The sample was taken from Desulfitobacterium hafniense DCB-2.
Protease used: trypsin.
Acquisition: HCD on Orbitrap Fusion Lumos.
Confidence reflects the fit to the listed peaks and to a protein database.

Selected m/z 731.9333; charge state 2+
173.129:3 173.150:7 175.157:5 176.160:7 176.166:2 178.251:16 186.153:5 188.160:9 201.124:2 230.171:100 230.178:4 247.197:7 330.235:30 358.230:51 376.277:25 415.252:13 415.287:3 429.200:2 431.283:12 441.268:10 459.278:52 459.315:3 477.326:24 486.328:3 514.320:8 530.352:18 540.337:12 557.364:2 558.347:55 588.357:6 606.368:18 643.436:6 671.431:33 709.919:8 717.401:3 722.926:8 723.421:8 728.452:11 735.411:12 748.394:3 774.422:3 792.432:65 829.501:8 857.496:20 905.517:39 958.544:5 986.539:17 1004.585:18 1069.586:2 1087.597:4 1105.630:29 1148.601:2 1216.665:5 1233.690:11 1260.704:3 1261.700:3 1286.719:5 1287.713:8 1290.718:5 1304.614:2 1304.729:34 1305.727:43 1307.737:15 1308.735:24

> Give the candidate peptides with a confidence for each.
* (tmt)-QTVIGEETK(tmt)	confident, 99%

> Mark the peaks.
173.129 = TV-CO internal; 201.124 = TV internal; 230.171 = whole tag; 330.235 = a1+; 358.230 = b1+; 376.277 = y1+; 429.200 = IGEE internal; 431.283 = a2+; 441.268 = b2-H2O+; 459.278 = b2+; 459.315 = y2-H2O+; 477.326 = y2+; 530.352 = a3+; 540.337 = b3-H2O+; 558.347 = b3+; 588.357 = y3-H2O+; 606.368 = y3+; 643.436 = a4+; 671.431 = b4+; 717.401 = y4-H2O+; 722.926 = precursor-H2O++; 723.421 = precursor-NH3++; 728.452 = b5+; 735.411 = y4+; 774.422 = y5-H2O+; 792.432 = y5+; 829.501 = a6+; 857.496 = b6+; 905.517 = y6+; 958.544 = a7+; 986.539 = b7+; 1004.585 = y7+; 1069.586 = b8-H2O+; 1105.630 = y8+

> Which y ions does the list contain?
y1, y2, y3, y4, y5, y6, y7 and y8.